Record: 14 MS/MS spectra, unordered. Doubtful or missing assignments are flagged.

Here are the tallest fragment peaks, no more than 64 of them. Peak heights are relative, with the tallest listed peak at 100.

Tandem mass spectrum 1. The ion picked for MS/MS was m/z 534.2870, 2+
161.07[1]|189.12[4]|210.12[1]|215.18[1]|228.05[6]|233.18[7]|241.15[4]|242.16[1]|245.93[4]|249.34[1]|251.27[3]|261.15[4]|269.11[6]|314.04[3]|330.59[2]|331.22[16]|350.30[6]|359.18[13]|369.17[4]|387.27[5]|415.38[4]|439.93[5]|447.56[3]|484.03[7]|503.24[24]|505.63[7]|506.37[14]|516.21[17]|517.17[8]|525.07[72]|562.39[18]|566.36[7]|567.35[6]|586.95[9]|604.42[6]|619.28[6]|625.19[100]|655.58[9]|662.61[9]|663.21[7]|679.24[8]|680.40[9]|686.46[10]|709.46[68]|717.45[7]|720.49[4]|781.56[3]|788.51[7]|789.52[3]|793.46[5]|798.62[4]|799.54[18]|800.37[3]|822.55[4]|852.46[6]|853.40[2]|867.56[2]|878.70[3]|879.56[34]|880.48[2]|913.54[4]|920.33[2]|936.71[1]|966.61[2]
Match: TSGIFFM(+15.99)IK(+8.01)
Conf.: 0.99
Fragment ions:
m/z 415.38: y3
m/z 562.39: y4
m/z 709.46: y5
m/z 822.55: y6
m/z 879.56: y7
m/z 189.12: b2
m/z 359.18: b4
m/z 506.37: b5
m/z 913.54: b8
m/z 251.27: y2-NH3
m/z 331.22: a4
m/z 525.07: precursor-H2O++
m/z 880.48: y7 isotope

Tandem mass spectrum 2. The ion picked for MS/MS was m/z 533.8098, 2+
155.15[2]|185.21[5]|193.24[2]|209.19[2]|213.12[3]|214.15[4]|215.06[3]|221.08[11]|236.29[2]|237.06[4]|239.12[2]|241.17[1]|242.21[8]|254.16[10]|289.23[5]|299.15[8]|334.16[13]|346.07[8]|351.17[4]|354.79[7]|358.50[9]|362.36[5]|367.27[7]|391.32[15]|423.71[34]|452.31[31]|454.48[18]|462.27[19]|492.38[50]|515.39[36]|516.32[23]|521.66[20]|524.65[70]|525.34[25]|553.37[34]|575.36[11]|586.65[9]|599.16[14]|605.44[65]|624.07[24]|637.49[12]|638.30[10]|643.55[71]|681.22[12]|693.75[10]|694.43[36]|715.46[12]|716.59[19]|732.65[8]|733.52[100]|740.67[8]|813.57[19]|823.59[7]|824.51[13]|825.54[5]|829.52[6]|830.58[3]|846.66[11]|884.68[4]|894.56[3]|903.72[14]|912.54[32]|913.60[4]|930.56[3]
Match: YGIQLTHVK(+8.01)
Conf.: 0.99
Fragment ions:
m/z 155.15: y1
m/z 254.16: y2
m/z 391.32: y3
m/z 492.38: y4
m/z 605.44: y5
m/z 733.52: y6
m/z 367.27: y6++
m/z 846.66: y7
m/z 423.71: y7++
m/z 903.72: y8
m/z 452.31: y8++
m/z 221.08: b2
m/z 334.16: b3
m/z 462.27: b4
m/z 575.36: b5
m/z 813.57: b7
m/z 912.54: b8
m/z 236.29: y2-H2O
m/z 715.46: y6-H2O
m/z 829.52: y7-NH3
m/z 894.56: b8-H2O
m/z 193.24: a2
m/z 524.65: precursor-H2O++
m/z 830.58: y7-NH3 isotope
m/z 913.60: b8 isotope

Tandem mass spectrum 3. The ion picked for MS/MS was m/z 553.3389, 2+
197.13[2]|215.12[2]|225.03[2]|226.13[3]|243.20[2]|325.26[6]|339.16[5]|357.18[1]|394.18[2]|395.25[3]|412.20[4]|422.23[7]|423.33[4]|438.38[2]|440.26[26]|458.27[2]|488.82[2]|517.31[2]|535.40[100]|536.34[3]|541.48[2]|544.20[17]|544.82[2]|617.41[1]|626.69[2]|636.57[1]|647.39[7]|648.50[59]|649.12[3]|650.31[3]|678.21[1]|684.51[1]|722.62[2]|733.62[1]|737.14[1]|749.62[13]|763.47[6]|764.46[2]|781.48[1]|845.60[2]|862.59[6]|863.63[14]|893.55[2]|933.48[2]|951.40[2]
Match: ELNTPLIVAK(+8.01)
Conf.: 0.99
Fragment ions:
m/z 325.26: y3
m/z 438.38: y4
m/z 648.50: y6
m/z 749.62: y7
m/z 863.63: y8
m/z 458.27: b4
m/z 781.48: b7
m/z 225.03: b2-H2O
m/z 339.16: b3-H2O
m/z 440.26: b4-H2O
m/z 763.47: b7-H2O
m/z 862.59: b8-H2O
m/z 544.20: precursor-H2O++

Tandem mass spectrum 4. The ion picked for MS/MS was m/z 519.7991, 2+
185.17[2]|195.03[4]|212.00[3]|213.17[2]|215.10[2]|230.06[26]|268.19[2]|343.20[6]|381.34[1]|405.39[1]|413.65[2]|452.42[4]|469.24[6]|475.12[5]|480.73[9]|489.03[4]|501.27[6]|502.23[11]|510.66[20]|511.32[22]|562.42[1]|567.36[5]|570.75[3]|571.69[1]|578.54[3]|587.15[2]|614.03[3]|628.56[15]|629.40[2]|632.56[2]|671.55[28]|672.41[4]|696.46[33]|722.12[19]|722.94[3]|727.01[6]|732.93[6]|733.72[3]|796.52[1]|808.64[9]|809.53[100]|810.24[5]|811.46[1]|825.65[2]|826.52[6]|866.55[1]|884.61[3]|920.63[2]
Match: TQIEDALIK(+8.01)
Conf.: 0.99
Fragment ions:
m/z 381.34: y3
m/z 452.42: y4
m/z 567.36: y5
m/z 696.46: y6
m/z 809.53: y7
m/z 469.24: y8++
m/z 230.06: b2
m/z 343.20: b3
m/z 884.61: b8
m/z 920.63: y8-NH3
m/z 212.00: b2-H2O
m/z 510.66: precursor-H2O++

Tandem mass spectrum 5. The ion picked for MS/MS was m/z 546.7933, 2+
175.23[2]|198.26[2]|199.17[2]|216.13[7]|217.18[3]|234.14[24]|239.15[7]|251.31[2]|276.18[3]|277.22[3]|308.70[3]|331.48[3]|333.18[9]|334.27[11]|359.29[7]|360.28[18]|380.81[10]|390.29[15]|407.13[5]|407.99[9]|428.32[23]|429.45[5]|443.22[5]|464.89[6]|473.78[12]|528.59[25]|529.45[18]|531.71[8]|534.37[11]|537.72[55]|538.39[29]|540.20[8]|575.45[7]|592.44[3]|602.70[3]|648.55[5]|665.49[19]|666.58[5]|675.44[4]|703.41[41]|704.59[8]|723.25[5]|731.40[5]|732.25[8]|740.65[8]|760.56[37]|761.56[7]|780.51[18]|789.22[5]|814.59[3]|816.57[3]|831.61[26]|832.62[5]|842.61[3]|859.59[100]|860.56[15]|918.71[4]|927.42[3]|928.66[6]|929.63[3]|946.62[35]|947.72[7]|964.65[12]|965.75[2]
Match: (+57.02)-VRDFQGVSK
Conf.: 0.70
Fragment ions:
m/z 234.14: y2
m/z 390.29: y4
m/z 665.49: y6
m/z 780.51: y7
m/z 428.32: b3
m/z 575.45: b4
m/z 703.41: b5
m/z 760.56: b6
m/z 380.81: b6++
m/z 859.59: b7
m/z 946.62: b8
m/z 842.61: b7-NH3
m/z 675.44: a5
m/z 333.18: y3 or y6++
m/z 537.72: precursor-H2O++
m/z 429.45: b3 isotope
m/z 666.58: y6 isotope
m/z 704.59: b5 isotope
m/z 761.56: b6 isotope
m/z 860.56: b7 isotope
m/z 947.72: b8 isotope

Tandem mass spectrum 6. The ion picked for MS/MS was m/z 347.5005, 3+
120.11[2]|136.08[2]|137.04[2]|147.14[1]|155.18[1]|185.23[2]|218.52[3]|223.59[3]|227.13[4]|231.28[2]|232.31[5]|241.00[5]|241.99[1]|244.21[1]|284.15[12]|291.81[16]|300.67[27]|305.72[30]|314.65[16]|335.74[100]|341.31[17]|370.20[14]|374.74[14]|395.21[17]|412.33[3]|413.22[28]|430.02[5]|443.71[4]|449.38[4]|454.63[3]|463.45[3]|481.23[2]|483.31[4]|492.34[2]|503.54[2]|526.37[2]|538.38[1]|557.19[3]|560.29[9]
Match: GGHQTFEEK(+8.01)
Conf.: 0.99
Fragment ions:
m/z 284.15: y2
m/z 413.22: y3
m/z 560.29: y4
m/z 492.34: y8++
m/z 481.23: b5
m/z 314.65: b6++
m/z 443.71: b8++
m/z 305.72: b6-H2O++
m/z 370.20: b7-H2O++
m/z 395.21: y6++ or y3-H2O

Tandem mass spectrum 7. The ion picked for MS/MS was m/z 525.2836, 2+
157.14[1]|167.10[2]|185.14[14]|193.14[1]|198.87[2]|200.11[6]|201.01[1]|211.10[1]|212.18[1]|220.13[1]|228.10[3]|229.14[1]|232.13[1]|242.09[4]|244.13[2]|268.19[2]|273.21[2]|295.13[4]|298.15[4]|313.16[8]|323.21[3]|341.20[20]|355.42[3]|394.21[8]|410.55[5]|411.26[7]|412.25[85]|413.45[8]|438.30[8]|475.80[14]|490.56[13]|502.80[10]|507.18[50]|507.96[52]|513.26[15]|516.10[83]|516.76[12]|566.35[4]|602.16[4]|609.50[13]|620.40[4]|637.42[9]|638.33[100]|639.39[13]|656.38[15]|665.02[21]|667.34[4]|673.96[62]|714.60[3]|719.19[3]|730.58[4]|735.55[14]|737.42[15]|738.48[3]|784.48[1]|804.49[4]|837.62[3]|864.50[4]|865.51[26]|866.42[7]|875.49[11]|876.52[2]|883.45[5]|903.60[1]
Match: GVAR(+10.01)EDVQR(+10.01)
Conf.: 0.99
Fragment ions:
m/z 185.14: y1
m/z 313.16: y2
m/z 412.25: y3
m/z 656.38: y5
m/z 157.14: b2
m/z 228.10: b3
m/z 638.33: b6
m/z 737.42: b7
m/z 865.51: b8
m/z 167.10: y1-H2O
m/z 295.13: y2-H2O
m/z 804.49: y6-H2O
m/z 875.49: y7-H2O
m/z 438.30: y7-H2O++
m/z 620.40: b6-H2O
m/z 200.11: a3
m/z 516.10: precursor-H2O++
m/z 639.39: b6 isotope
m/z 738.48: b7 isotope
m/z 866.42: b8 isotope

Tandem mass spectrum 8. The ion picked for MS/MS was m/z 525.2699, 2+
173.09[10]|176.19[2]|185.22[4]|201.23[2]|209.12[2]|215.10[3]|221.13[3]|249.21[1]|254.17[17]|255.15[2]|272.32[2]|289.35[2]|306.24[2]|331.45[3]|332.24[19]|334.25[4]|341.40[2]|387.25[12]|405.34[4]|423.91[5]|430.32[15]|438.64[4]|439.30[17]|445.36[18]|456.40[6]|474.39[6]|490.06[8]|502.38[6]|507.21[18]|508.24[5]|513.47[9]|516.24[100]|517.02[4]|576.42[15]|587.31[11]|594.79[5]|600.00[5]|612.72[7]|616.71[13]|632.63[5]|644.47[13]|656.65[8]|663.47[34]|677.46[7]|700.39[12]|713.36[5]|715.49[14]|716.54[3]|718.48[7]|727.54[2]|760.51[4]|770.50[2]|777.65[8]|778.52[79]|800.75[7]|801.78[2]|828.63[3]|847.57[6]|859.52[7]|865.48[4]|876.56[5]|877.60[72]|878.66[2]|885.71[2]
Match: ATVDSMLFR(+10.01)
Conf.: 0.99
Fragment ions:
m/z 185.22: y1
m/z 332.24: y2
m/z 445.36: y3
m/z 576.42: y4
m/z 663.47: y5
m/z 778.52: y6
m/z 877.60: y7
m/z 439.30: y7++
m/z 173.09: b2
m/z 387.25: b4
m/z 474.39: b5
m/z 718.48: b7
m/z 865.48: b8
m/z 760.51: y6-H2O
m/z 859.52: y7-H2O
m/z 430.32: y7-H2O++
m/z 254.17: b3-H2O
m/z 456.40: b5-H2O
m/z 587.31: b6-H2O
m/z 700.39: b7-H2O
m/z 847.57: b8-H2O
m/z 516.24: precursor-H2O++
m/z 878.66: y7 isotope

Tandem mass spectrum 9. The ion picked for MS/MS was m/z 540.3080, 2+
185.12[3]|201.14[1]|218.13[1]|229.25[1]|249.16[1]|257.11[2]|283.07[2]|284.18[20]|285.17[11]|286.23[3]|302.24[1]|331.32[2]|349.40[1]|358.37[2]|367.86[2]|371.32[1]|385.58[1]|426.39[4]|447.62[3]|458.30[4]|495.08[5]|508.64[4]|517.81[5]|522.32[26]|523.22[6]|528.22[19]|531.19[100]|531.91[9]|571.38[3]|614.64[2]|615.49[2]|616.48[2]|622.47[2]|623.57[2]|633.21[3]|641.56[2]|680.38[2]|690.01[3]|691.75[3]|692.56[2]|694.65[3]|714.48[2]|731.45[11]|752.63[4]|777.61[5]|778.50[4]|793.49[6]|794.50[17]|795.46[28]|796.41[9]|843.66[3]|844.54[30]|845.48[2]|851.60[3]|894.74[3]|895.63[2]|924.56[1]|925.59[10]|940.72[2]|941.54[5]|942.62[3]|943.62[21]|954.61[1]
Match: K(+8.01)VIC(+57.02)LSTDK(+8.01)
Conf.: 0.99
Fragment ions:
m/z 371.32: y3
m/z 458.30: y4
m/z 571.38: y5
m/z 731.45: y6
m/z 844.54: y7
m/z 943.62: y8
m/z 622.47: b5
m/z 925.59: b8
m/z 793.49: b7-NH3
m/z 531.19: precursor-H2O++
m/z 845.48: y7 isotope

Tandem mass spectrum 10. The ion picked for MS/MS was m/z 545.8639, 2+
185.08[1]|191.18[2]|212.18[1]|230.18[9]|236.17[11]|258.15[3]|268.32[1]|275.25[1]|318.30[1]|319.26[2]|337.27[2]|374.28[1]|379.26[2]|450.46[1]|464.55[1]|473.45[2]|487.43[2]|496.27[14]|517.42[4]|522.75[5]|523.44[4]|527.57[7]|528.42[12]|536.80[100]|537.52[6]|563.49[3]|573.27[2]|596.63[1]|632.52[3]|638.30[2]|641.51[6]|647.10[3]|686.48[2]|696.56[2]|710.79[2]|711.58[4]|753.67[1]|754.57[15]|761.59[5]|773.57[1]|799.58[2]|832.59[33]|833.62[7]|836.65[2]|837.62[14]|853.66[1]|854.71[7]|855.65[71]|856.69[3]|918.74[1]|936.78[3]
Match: VK(+8.01)TLLPLYK(+8.01)
Conf.: 0.99
Fragment ions:
m/z 318.30: y2
m/z 528.42: y4
m/z 641.51: y5
m/z 754.57: y6
m/z 855.65: y7
m/z 496.27: y8++
m/z 236.17: b2
m/z 563.49: b5
m/z 773.57: b7
m/z 936.78: b8
m/z 837.62: y7-H2O
m/z 487.43: y8-H2O++
m/z 319.26: b3-H2O
m/z 632.52: a6
m/z 536.80: precursor-H2O++
m/z 856.69: y7 isotope

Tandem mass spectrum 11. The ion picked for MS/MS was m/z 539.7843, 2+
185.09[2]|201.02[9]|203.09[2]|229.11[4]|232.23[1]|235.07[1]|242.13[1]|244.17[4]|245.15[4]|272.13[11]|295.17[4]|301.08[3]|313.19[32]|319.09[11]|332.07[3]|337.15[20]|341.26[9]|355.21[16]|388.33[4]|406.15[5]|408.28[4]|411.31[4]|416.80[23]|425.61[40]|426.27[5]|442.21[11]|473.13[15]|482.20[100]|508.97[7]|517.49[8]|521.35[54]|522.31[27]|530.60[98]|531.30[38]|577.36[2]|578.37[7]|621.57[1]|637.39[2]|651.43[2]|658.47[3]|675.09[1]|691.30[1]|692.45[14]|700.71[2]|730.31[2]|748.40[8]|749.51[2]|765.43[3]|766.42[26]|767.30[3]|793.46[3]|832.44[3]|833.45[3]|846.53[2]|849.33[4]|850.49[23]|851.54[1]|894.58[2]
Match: DLGTNK(+8.01)EQR(+10.01)
Conf.: 0.99
Fragment ions:
m/z 185.09: y1
m/z 313.19: y2
m/z 442.21: y3
m/z 578.37: y4
m/z 692.45: y5
m/z 793.46: y6
m/z 850.49: y7
m/z 425.61: y7++
m/z 482.20: y8++
m/z 229.11: b2
m/z 637.39: b6
m/z 766.42: b7
m/z 295.17: y2-H2O
m/z 832.44: y7-H2O
m/z 416.80: y7-H2O++
m/z 748.40: b7-H2O
m/z 201.02: a2
m/z 530.60: precursor-H2O++
m/z 767.30: b7 isotope
m/z 851.54: y7 isotope

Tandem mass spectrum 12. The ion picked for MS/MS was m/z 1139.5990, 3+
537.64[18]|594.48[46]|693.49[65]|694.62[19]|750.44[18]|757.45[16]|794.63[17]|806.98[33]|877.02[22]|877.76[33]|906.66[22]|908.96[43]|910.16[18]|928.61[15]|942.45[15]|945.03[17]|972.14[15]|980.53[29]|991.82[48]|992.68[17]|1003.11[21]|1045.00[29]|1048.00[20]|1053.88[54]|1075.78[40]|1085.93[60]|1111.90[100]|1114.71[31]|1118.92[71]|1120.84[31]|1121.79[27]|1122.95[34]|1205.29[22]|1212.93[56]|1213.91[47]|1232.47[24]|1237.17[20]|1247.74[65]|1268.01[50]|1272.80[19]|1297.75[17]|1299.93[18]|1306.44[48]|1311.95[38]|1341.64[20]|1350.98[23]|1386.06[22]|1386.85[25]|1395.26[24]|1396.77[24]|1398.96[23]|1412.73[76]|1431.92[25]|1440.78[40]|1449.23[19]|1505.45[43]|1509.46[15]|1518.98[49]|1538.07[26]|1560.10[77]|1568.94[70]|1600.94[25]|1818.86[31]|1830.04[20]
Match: (+26.02)-EYAIVNLDQLNKFEDGTEVTPALLVESGVVK
Conf.: 0.25
Fragment ions:
m/z 1111.90: y11
m/z 1212.93: y12
m/z 1311.95: y13
m/z 1440.78: y14
m/z 1237.17: y23++
m/z 1299.93: b11
m/z 1818.86: b15
m/z 1053.88: b18++
m/z 1350.98: b24++
m/z 1045.00: b18-H2O++ or b18-NH3++
m/z 1213.91: y12 isotope

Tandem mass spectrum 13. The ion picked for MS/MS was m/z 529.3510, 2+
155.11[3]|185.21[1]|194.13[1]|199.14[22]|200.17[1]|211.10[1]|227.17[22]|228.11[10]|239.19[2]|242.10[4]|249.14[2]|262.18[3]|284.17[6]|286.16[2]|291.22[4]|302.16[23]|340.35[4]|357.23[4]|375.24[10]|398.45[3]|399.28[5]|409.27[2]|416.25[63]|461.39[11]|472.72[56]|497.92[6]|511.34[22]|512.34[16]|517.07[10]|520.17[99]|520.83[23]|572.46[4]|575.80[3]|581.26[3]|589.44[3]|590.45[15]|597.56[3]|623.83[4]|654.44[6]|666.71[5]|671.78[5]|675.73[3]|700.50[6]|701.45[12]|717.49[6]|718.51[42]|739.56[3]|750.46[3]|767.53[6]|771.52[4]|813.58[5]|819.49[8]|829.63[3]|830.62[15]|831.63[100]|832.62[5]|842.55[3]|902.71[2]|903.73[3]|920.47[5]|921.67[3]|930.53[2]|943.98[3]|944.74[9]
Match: ILIQEGIK(+8.01)K(+8.01)
Conf.: 0.99
Fragment ions:
m/z 155.11: y1
m/z 291.22: y2
m/z 461.39: y4
m/z 590.45: y5
m/z 718.51: y6
m/z 831.63: y7
m/z 416.25: y7++
m/z 944.74: y8
m/z 472.72: y8++
m/z 227.17: b2
m/z 340.35: b3
m/z 597.56: b5
m/z 654.44: b6
m/z 767.53: b7
m/z 903.73: b8
m/z 572.46: y5-H2O
m/z 700.50: y6-H2O
m/z 701.45: y6-NH3
m/z 813.58: y7-H2O
m/z 750.46: b7-NH3
m/z 199.14: a2
m/z 739.56: a7
m/z 520.17: precursor-H2O++
m/z 832.62: y7 isotope

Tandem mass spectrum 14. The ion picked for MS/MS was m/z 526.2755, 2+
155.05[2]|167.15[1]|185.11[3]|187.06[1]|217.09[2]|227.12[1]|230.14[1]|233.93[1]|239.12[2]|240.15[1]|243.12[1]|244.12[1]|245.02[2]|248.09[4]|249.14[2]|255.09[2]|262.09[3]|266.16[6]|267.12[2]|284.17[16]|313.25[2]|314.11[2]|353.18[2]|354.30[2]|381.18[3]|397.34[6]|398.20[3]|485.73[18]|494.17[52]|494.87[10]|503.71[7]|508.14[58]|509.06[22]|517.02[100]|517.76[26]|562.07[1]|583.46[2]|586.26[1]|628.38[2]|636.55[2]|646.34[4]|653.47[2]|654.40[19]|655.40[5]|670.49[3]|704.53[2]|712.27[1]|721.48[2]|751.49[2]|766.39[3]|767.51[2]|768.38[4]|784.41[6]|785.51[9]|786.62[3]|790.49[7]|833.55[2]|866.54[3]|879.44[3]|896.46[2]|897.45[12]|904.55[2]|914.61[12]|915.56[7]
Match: M(+15.99)NK(+8.01)EQLEK(+8.01)
Conf.: 0.99
Fragment ions:
m/z 284.17: y2
m/z 397.34: y3
m/z 654.40: y5
m/z 790.49: y6
m/z 904.55: y7
m/z 262.09: b2
m/z 398.20: b3
m/z 768.38: b6
m/z 897.45: b7
m/z 266.16: y2-H2O
m/z 381.18: b3-NH3
m/z 751.49: b6-NH3
m/z 879.44: b7-H2O
m/z 517.02: precursor-H2O++

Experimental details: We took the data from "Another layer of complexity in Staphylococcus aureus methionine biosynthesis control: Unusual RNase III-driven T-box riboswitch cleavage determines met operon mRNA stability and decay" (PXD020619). The sample analysed here came from Staphylococcus aureus subsp. aureus str. Newman. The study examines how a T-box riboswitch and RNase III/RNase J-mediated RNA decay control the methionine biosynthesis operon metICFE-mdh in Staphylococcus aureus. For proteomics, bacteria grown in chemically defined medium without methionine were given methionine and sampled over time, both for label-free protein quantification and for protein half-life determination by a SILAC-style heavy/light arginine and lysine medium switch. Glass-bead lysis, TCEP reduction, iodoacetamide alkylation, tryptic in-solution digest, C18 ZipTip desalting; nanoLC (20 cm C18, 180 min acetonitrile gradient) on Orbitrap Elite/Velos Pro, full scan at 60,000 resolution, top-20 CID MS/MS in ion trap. The sample was digested using trypsin. Fragment tolerance: 0.5 m/z.